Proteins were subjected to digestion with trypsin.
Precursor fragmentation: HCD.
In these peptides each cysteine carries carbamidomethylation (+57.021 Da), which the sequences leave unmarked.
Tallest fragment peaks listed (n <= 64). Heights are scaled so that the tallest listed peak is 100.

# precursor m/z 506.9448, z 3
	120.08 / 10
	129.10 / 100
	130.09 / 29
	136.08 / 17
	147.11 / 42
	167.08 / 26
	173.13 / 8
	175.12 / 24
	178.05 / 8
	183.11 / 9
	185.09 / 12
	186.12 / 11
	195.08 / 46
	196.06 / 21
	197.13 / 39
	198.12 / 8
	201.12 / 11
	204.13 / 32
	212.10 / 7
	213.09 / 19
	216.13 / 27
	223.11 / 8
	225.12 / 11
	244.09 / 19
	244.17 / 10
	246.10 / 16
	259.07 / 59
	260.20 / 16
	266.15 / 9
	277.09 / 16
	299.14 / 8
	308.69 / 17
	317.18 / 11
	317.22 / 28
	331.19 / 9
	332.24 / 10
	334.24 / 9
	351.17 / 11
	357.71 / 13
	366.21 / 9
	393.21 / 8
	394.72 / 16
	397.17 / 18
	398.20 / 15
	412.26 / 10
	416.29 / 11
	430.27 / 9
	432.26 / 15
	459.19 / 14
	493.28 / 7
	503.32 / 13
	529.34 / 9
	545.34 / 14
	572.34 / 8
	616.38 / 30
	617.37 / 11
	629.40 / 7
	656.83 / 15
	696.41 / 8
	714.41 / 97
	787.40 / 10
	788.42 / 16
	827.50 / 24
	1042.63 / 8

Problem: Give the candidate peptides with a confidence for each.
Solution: EM[Oxidation]VTSKLPNSVLGK
Assignment confidence: 99%

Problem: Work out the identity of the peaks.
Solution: 129.10 [y1-H2O], 130.09 [y1-NH3], 147.11 [y1], 186.12 [y2-H2O], 204.13 [y2], 213.09 [b2-CH4SO], 259.07 [b2-H2O], 277.09 [b2], 299.14 [internal PNS], 317.18 [internal TSK], 317.22 [y3], 357.71 [y7++], 398.20 [internal PNSV], 416.29 [y4], 430.27 [internal TSKL], 459.19 [b4-H2O], 503.32 [y5], 572.34 [y11++], 617.37 [y6], 696.41 [y7-H2O], 714.41 [y7], 787.40 [b7-H2O], 827.50 [y8], 1042.63 [y10]